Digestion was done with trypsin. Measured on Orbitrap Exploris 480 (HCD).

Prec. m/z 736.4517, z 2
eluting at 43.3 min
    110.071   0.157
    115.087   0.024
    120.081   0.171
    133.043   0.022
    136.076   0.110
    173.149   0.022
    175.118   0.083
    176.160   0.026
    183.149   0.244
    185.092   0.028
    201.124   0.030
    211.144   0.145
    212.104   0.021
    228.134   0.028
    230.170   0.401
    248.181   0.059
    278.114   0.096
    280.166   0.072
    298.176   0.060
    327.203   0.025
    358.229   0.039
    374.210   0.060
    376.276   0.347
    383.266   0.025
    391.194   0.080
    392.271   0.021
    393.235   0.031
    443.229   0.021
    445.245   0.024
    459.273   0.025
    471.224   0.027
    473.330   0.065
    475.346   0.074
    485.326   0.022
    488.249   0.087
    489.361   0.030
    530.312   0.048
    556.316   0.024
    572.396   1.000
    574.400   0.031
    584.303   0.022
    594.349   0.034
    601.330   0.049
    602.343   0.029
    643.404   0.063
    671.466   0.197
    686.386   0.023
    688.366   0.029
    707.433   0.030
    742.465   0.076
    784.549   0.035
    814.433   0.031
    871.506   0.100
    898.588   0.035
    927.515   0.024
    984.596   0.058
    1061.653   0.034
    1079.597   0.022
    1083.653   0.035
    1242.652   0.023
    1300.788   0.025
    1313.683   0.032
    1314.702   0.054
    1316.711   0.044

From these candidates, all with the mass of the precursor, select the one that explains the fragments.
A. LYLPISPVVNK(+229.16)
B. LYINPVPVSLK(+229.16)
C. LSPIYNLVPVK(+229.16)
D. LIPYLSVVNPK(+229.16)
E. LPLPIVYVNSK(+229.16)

C.

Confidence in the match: 90%
Fragment matches:
136.076  imm(Y)
183.149  internal PI-28
185.092  internal SP
201.124  b2
211.144  internal PI
228.134  internal NL
230.170  tag ion
278.114  internal YN
280.166  b3-18
298.176  b3
327.203  internal NLV
374.210  internal PIY
376.276  y1
391.194  internal IYN
475.346  y2
488.249  internal PIYN
556.316  b5-18
572.396  y3
601.330  internal PIYNL
671.466  y4
688.366  b6
784.549  y5
898.588  y6
1061.653  y7